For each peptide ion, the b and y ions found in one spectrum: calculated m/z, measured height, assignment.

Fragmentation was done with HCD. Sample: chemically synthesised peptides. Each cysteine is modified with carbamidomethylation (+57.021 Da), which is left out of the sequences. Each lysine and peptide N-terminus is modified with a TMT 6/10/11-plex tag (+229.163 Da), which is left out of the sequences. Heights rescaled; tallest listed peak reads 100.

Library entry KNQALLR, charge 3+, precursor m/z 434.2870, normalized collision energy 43
m=175.119 h=100.0 y(1)
m=288.203 h=9.0 y(2)
m=294.218 h=5.0 b(1)++
m=351.239 h=18.0 b(2)++
m=415.268 h=73.0 b(3)++
m=450.787 h=65.0 b(4)++
m=472.324 h=12.0 y(4)
m=507.329 h=18.0 b(5)++
m=600.383 h=8.0 y(5)
m=714.426 h=10.0 y(6)
m=829.530 h=4.0 b(3)
m=900.567 h=4.0 b(4)

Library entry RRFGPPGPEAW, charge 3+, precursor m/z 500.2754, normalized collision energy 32
m=205.097 h=18.0 y(1)
m=276.134 h=7.0 y(2)
m=499.298 h=18.0 b(7)++
m=547.825 h=4.0 b(8)++
m=612.346 h=100.0 b(9)++
m=647.865 h=32.0 b(10)++

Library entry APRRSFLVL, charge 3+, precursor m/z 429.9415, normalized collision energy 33
m=132.102 h=71.8 y(1)
m=231.170 h=25.6 y(2)
m=277.684 h=5.1 b(3)++
m=301.207 h=10.3 b(1)
m=355.735 h=10.3 b(4)++
m=399.251 h=7.7 b(5)++
m=472.785 h=38.5 b(6)++
m=494.309 h=17.9 y(8)++
m=529.327 h=100.0 b(7)++
m=578.861 h=28.2 b(8)++
m=734.456 h=2.6 y(6)

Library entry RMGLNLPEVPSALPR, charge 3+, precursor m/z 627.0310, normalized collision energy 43
m=175.119 h=21.0 y(1)
m=193.639 h=5.0 b(1)++
m=272.172 h=32.0 y(2)
m=287.670 h=5.0 b(3)++
m=320.692 h=11.0 y(6)++
m=344.212 h=7.0 b(4)++
m=385.256 h=7.0 y(3)
m=386.271 h=9.0 b(1)
m=401.234 h=93.0 b(5)++
m=456.293 h=12.0 y(4)
m=457.776 h=20.0 b(6)++
m=506.302 h=19.0 b(7)++
m=517.312 h=1.0 b(2)
m=543.325 h=33.0 y(5)
m=570.823 h=50.0 b(8)++
m=574.333 h=4.0 b(3)
m=620.358 h=10.0 b(9)++
m=640.378 h=100.0 y(6)
m=687.417 h=8.0 b(4)
m=712.400 h=3.0 b(11)++
m=739.446 h=24.0 y(7)
m=801.460 h=36.0 b(5)
m=868.489 h=11.0 y(8)
m=914.544 h=7.0 b(6)
m=965.541 h=29.0 y(9)
m=1078.625 h=2.0 y(10)
m=1140.640 h=10.0 b(8)
m=1239.708 h=1.0 b(9)

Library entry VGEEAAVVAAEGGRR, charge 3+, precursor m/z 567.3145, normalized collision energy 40
m=175.119 h=74.0 y(1)
m=194.624 h=1.0 y(3)++
m=223.135 h=31.0 y(4)++
m=287.656 h=5.0 y(5)++
m=323.175 h=13.0 y(6)++
m=329.239 h=14.0 b(1)
m=331.220 h=2.0 y(2)
m=358.694 h=27.0 y(7)++
m=386.260 h=5.0 b(2)
m=388.242 h=2.0 y(3)
m=408.228 h=20.0 y(8)++
m=445.263 h=18.0 y(4)
m=457.762 h=7.0 y(9)++
m=493.281 h=5.0 y(10)++
m=515.303 h=24.0 b(3)
m=528.799 h=8.0 y(11)++
m=574.306 h=9.0 y(5)
m=593.320 h=5.0 y(12)++
m=644.345 h=55.0 b(4)
m=645.343 h=29.0 y(6)
m=657.842 h=1.0 y(13)++
m=686.352 h=12.0 y(14)++
m=715.382 h=71.0 b(5)
m=716.380 h=43.0 y(7)
m=763.412 h=6.0 b(14)++
m=786.419 h=100.0 b(6)
m=815.448 h=12.0 y(8)
m=885.488 h=36.0 b(7)
m=914.517 h=3.0 y(9)
m=984.556 h=4.0 b(8)
m=985.554 h=4.0 y(10)
m=1055.593 h=2.0 b(9)
m=1056.591 h=2.0 y(11)
m=1126.631 h=1.0 b(10)

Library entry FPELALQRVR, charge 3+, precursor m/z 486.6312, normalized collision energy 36
m=175.119 h=42.3 y(1)
m=215.648 h=1.3 y(3)++
m=274.187 h=7.7 y(2)
m=279.677 h=2.6 y(4)++
m=336.219 h=6.4 y(5)++
m=371.738 h=7.7 y(6)++
m=377.239 h=43.6 b(1)
m=428.280 h=43.6 y(7)++
m=430.288 h=3.8 y(3)
m=474.291 h=2.6 b(2)
m=492.801 h=2.6 y(8)++
m=541.327 h=100.0 y(9)++
m=558.347 h=9.0 y(4)
m=592.853 h=20.5 b(8)++
m=603.334 h=84.6 b(3)
m=642.387 h=9.0 b(9)++
m=671.431 h=7.7 y(5)
m=716.418 h=35.9 b(4)
m=742.468 h=7.7 y(6)
m=787.455 h=28.2 b(5)
m=855.552 h=2.6 y(7)
m=900.539 h=3.8 b(6)
m=984.595 h=2.6 y(8)
m=1028.598 h=2.6 b(7)
m=1081.648 h=5.1 y(9)